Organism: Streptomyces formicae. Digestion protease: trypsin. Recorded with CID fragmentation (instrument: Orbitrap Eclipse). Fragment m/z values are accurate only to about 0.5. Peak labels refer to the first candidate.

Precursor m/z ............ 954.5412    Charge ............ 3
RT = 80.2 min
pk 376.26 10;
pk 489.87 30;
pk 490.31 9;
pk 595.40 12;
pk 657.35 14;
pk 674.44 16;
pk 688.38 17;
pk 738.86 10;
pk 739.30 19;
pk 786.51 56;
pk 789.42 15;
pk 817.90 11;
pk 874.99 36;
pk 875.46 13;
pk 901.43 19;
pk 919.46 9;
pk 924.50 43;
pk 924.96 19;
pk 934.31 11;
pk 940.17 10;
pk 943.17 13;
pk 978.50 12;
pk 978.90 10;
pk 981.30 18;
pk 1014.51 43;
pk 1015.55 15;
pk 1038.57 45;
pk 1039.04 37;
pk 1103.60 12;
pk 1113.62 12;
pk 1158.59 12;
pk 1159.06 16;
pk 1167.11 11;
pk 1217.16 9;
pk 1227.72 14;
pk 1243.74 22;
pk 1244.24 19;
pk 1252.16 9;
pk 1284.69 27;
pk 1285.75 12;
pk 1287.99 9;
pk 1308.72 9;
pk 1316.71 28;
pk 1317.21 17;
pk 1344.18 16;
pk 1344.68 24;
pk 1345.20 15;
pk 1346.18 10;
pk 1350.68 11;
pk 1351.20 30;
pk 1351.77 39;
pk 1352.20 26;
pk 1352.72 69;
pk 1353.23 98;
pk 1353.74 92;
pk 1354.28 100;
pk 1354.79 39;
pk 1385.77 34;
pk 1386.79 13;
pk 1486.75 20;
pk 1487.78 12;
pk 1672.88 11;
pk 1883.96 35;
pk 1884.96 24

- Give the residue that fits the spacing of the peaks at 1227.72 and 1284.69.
  The residue mass of glycine (G) is 57.02, which matches the gap of 56.97.

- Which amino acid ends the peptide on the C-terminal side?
  Arginine (R).

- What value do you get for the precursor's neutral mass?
  2860.602 Da, i.e. (m/z − 1.00728) × 3.

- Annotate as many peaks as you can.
  657.35 = y6, 786.51 = y7 +E, 901.43 = y8 +D, 1014.51 = y9 +I, 1113.62 = y10 +V, 1227.72 = y11 +N, 1284.69 = y12 +G, 1385.77 = y13 +T, 1486.75 = y14 +T, 1672.88 = y15 +W, 1883.96 = y17 +PN, 376.26 = b1 +[TMTpro]-A, 489.87 = b4 2+ +GIK[TMTpro], 595.40 = b6 2+ +PN, 688.38 = b7 2+ +W, 738.86 = b8 2+ +T, 789.42 = b9 2+ +T, 817.90 = b10 2+ +G, 874.99 = b11 2+ +N, 924.50 = b12 2+ +V, 981.30 = b13 2+ +I, 1038.57 = b14 2+ +D, 1103.60 = b15 2+ +E, 1167.11 = b16 2+ +Q, 1217.16 = b17 2+ +V, 1252.16 = b18 2+ +A, 1287.99 = b19 2+ +A, 1344.68 = b20 2+ +I, 1015.55 = y9 13C, 1285.75 = y12 13C, 1386.79 = y13 13C, 1487.78 = y14 13C, 1884.96 = y17 13C

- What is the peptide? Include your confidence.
    [TMTpro]-AGIK[TMTpro]PNWTTGNVIDEQVAAIR, probability 99%

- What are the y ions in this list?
  y6, y7, y8, y9, y10, y11, y12, y13, y14, y15 and y17.

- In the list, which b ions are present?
  b1, b4, b6, b7, b8, b9, b10, b11, b12, b13, b14, b15, b16, b17, b18, b19 and b20.

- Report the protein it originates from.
  GMP synthase [glutamine-hydrolyzing] (guaA, A0A291QE45), residues 199 to 219.

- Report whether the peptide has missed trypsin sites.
  Missed sites: 0.